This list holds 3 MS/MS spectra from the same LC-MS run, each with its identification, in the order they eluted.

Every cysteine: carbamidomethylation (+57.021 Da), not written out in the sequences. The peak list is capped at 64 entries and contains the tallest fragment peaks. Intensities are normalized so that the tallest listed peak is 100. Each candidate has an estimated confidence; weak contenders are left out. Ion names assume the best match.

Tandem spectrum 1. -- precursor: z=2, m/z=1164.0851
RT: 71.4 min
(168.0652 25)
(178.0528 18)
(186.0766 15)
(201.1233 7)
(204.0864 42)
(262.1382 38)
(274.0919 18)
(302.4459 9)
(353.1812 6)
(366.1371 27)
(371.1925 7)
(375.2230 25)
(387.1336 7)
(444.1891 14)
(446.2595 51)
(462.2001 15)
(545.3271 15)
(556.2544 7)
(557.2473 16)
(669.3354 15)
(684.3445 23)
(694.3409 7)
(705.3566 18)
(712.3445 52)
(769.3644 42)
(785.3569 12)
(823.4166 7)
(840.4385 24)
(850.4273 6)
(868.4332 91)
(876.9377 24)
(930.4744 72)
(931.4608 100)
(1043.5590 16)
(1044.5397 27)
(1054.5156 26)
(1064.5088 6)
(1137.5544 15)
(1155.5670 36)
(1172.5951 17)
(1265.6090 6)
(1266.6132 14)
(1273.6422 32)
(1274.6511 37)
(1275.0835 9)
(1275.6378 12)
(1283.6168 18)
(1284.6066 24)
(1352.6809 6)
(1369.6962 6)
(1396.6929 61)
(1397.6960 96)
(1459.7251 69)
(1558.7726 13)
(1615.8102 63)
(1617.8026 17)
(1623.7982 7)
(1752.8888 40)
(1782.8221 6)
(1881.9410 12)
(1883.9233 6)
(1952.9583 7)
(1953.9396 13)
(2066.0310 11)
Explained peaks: y2 +DK at 262.1382, y3 +I at 375.2230, y4 +A at 446.2595, y5 +V at 545.3271, y6 +C at 705.3566, y8 +PQ[Deamidated] at 931.4608, y9 +L at 1044.5397, y10 +Q at 1172.5951, y11 +T at 1273.6422, y12 +W at 1459.7251, y13 +V at 1558.7726, y14 +G at 1615.8102, y15 +H at 1752.8888, y15^2 at 876.9377, b2 +SI at 201.1233, b4 +TC at 462.2001, b6 +IH at 712.3445, b7 +G at 769.3644, b8 +V at 868.4332, b9 +W at 1054.5156, b10 +T at 1155.5670, b11 +Q at 1283.6168, b12 +L at 1396.6929, b15 +PQ[Deamidated]C at 1782.8221, b18 +VAI at 2066.0310, b4-H2O at 444.1891, b6-H2O at 694.3409, b8-H2O at 850.4273, b10-H2O at 1137.5544, b11-H2O at 1265.6090, a6 at 684.3445, a8 at 840.4385, int PQ[Deamidated]C at 387.1336, y11 isotope at 1274.6511, b12 isotope at 1397.6960
Interpretation: SITCIHGVWTQLPQ[Deamidated]CVAIDK (confidence 90%)
Protein match: Complement factor H (CFH, P08603) | Location: 730-749

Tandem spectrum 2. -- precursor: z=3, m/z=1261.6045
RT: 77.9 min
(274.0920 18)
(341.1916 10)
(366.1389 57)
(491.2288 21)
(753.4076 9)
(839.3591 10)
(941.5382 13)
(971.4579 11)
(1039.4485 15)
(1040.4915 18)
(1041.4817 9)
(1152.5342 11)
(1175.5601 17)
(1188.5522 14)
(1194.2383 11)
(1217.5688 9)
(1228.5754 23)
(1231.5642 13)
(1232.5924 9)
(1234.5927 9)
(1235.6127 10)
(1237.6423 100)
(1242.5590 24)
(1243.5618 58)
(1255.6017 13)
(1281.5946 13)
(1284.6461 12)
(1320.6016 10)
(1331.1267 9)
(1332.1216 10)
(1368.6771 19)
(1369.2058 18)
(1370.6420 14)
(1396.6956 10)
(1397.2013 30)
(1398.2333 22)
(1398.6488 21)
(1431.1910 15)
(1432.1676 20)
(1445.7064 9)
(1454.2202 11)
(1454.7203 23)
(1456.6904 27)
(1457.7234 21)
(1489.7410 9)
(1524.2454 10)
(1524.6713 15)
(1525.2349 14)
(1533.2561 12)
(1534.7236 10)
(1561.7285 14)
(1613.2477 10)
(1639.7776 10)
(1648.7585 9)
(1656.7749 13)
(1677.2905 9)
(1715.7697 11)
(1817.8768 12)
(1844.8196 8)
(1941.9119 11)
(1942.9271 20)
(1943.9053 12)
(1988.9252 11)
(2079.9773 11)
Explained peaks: y3 +HGK at 341.1916, y11 at 1320.6016, y16 at 1817.8768, y21^2 at 1188.5522, y23^2 +AD at 1281.5946, y24^2 +V at 1331.1267, y26^2 +SL at 1431.1910, y28^2 +SV at 1524.2454, b16 at 1534.7236, b17 +N at 1648.7585, y8-H2O at 971.4579, y30-NH3^2 at 1639.7776
Interpretation: VSNGAGTM[Oxidation]SVSLVADENPFAQGALKSEDCFILDHGK as its M+2 isotope (confidence 85%)
Protein match: Gelsolin (GSN, P06396) | Location: 303-338

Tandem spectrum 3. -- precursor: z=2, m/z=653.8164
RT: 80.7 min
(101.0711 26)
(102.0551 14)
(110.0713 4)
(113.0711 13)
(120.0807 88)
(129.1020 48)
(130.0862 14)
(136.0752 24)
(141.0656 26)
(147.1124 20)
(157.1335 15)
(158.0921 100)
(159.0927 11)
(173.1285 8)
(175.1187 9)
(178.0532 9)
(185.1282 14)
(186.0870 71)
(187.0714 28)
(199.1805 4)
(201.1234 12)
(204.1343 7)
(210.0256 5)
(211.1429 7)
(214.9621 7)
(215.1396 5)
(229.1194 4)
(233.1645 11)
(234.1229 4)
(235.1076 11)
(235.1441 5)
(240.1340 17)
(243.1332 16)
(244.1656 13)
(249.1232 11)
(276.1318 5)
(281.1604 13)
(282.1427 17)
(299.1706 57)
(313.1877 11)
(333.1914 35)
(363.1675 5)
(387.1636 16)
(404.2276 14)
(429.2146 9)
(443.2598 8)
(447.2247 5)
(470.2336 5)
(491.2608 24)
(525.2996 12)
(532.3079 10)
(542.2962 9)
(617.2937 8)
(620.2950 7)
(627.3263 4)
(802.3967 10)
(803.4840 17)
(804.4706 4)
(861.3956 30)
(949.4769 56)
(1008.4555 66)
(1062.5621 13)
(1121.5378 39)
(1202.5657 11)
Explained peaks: y1 +K at 147.1124, y2 +W at 333.1914, y3 +A at 404.2276, y4 +S at 491.2608, y7 +CLD[Dehydrated] at 861.3956, y8 +F at 1008.4555, y9 +L at 1121.5378, b2 +NA at 186.0870, b3 +L at 299.1706, y1-H2O at 129.1020, y1-NH3 at 130.0862, b3-H2O at 281.1604, b3-NH3 at 282.1427, b4-NH3 at 429.2146, a2 at 158.0921, int AL-CO at 157.1335, int AL at 185.1282, immonium F at 120.0807, immonium W at 159.0927
Interpretation: NALFCLD[Dehydrated]SAWK (confidence 85%)
Protein match: Alpha-2-macroglobulin (A2M, Q7SIH1) | Location: 1160-1170

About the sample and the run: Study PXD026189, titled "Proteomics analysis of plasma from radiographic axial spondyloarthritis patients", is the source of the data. The sample originates from Homo sapiens. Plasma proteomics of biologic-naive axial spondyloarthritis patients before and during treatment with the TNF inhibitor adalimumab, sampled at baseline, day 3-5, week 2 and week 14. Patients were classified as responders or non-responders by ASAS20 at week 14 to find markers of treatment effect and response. Experimental condition: material: depleted plasma; time: baseline; treatment: none (pre-treatment); clinical group: axial spondyloarthritis, non-responder. The peptides come from proteins digested with trypsin. Data were collected on Q Exactive HF.